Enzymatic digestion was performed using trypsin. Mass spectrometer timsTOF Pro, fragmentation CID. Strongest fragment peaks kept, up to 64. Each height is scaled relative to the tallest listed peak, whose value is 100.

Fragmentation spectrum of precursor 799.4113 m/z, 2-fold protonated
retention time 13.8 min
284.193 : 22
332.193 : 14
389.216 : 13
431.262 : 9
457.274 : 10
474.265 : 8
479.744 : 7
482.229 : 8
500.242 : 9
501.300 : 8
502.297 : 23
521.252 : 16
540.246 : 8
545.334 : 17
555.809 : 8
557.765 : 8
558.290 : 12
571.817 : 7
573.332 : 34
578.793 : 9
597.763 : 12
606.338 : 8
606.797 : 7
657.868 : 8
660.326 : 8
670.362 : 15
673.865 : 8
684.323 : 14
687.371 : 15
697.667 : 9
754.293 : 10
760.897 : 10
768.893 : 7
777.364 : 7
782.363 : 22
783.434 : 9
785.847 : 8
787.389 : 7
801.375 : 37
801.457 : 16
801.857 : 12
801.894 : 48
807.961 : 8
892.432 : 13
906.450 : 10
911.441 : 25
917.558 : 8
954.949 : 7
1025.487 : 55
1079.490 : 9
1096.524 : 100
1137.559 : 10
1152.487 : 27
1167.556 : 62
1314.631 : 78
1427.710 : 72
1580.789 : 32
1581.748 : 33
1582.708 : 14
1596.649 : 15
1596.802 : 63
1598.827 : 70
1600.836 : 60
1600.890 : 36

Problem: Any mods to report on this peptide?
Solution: No, there is none to report.

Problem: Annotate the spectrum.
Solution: {"b3": 284.193, "internal IFA": 332.193, "b4": 431.262, "b5": 502.297, "y5": 521.252, "y10-NH3²⁺": 540.246, "b6": 573.332, "b7-NH3": 670.362, "y6": 684.323, "b7": 687.371, "b8-NH3": 783.434, "y8": 911.441, "y9": 1025.487, "y10-NH3": 1079.490, "y10": 1096.524, "y11": 1167.556, "y12": 1314.631, "y13": 1427.710}

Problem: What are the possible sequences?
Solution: {"AVIFAANINYDTGTK": 0.99}